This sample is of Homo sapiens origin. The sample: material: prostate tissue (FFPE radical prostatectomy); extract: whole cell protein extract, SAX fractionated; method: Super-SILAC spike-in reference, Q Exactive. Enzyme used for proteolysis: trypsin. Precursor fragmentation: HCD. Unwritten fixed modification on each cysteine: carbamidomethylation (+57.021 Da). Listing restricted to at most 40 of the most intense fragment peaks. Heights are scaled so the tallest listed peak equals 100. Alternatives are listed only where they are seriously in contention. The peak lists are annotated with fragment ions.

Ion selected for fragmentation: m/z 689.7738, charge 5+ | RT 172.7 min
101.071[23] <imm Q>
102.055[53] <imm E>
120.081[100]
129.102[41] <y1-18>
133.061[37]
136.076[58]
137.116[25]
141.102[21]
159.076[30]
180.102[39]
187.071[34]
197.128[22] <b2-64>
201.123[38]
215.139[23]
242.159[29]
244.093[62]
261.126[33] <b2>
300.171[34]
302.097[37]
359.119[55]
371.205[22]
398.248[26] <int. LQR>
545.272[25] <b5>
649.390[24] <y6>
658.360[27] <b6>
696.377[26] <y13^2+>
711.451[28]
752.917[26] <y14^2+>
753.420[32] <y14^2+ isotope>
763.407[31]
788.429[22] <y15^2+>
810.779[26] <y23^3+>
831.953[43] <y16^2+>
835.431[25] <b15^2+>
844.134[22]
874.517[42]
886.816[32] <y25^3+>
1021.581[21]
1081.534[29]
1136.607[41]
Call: IM(ox)VANIEEVLQRGEALSALDSKANNLSSLSKK
Conf.: 0.90
Formula: C146H254N42O51S; Theoretical neutral mass: 3443.8294 Da; Error: +0.9 ppm; Explained intensity: 37%; Taxon: Homo sapiens; Order not fixed by the main ion series: I1-M2, V3-N5, E8-V9, L10-A15, D20-L26, S27-K32